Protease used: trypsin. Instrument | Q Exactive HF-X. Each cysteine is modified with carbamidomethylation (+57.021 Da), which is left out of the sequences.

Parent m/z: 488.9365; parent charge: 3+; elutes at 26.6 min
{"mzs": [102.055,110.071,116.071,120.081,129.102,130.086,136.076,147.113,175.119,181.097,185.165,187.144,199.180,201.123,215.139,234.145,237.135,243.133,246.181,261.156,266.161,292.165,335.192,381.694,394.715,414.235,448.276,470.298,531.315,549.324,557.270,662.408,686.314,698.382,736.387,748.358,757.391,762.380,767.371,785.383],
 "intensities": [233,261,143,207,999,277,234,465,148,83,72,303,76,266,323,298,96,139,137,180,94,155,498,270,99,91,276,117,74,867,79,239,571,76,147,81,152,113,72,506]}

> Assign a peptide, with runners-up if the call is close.
EPYKGEVITLTSK
Confidence in the match: 0.99

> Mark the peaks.
102.055	a1
129.102	y1-18
130.086	y1-17
136.076	Imm-Y
147.113	y1
187.144	int IT-28
215.139	int IT
234.145	y2
266.161	y5-18^2+
292.165	int YK
335.192	y3
414.235	int KGEV
448.276	y4
531.315	y5-18
549.324	y5
557.270	b5-18
662.408	y6
686.314	b6-18
785.383	b7-18

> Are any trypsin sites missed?
The enzyme failed to cut after K4, giving a count of 1.

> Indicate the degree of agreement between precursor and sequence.
Taking 488.9363 as the calculated m/z, the error equals +0.3 ppm.

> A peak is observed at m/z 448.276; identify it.
It is y4 at m/z 448.276: the last 4 residues (LTSK), charge 1+.